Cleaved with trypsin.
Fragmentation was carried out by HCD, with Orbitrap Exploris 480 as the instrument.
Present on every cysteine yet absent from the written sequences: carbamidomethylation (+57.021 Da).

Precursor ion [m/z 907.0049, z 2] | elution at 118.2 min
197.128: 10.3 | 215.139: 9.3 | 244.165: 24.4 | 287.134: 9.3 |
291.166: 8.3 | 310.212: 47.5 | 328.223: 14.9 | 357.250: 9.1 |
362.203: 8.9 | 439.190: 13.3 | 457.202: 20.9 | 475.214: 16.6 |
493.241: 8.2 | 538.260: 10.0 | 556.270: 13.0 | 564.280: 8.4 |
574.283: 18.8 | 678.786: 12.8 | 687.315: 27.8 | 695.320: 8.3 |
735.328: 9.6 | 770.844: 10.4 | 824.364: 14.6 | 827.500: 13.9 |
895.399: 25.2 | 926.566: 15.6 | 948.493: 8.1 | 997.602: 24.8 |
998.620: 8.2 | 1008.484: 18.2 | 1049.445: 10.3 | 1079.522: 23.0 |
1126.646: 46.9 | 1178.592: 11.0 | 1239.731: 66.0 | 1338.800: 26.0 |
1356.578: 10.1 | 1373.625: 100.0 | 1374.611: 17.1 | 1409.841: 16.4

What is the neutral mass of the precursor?
The expression (m/z − 1.00728) × 2 evaluates to 1811.995 Da.

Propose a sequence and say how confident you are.
STSGAAVIEAVNTALALPK (0.99)

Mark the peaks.
244.17 y2
357.25 y3
827.50 y8
926.57 y9
997.60 y10
1126.65 y11
1239.73 y12
1338.80 y13
1409.84 y14
475.21 b6
574.28 b7
457.20 b6-H2O
556.27 b7-H2O
287.13 internal NTA
Likely co-fragmented peptide: NGQATACHDISSGGLAVALAEMAMASGK, charge 3, m/z 906.76; its peaks: y3 291.17, y4 362.20, y5 493.24, y6 564.28, y7 695.32, y8 824.36, y9 895.40, y10 1008.48, y11 1079.52, y12 1178.59